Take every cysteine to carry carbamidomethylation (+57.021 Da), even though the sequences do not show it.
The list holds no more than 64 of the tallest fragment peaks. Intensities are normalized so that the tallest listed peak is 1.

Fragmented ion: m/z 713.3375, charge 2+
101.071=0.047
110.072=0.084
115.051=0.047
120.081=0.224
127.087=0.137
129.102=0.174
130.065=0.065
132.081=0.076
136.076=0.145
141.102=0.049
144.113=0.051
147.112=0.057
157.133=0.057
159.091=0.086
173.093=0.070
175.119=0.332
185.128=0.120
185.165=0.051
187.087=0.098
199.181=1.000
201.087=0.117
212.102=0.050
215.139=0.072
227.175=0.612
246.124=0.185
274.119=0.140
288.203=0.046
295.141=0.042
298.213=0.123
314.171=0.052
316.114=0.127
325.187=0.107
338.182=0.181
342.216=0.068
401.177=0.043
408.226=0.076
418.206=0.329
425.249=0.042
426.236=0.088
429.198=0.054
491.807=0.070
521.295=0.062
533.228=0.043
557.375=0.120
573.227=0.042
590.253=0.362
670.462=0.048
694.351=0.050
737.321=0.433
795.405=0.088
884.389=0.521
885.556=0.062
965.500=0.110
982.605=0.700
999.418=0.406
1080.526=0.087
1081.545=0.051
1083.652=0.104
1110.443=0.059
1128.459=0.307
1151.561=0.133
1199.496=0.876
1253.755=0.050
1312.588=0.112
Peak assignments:
175.12: y1
418.21: y3
533.23: y4
590.25: y5
737.32: y6
884.39: y7
999.42: y8
1128.46: y9
1199.50: y10
1312.59: y11
227.18: b2
298.21: b3
401.18: y3-NH3
573.23: y5-NH3
1110.44: y9-H2O
199.18: a2
157.13: internal-LA-CO
173.09: internal-AE-CO
185.13: internal-LA
201.09: internal-AE
314.17: internal-LAE
316.11: internal-AED
429.20: internal-LAED
120.08: Imm-F
Peptide: ILAEDFFGDNER
Estimated confidence: very high, 99%
Formula: C63H92N16O22
Intensity explained: 62%
Cleavages seen: 10 of 11
From protein: Uncharacterized protein (DPMN_097163, A0A9D4LA25)
Observed mass: 1424.660 Da

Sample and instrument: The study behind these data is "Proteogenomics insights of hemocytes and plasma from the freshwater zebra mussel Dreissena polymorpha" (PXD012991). Sample: Dreissena polymorpha. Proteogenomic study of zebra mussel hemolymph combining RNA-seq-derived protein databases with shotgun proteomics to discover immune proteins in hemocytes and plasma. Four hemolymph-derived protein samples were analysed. Protease for the digest: trypsin. The peptides were measured on Q Exactive.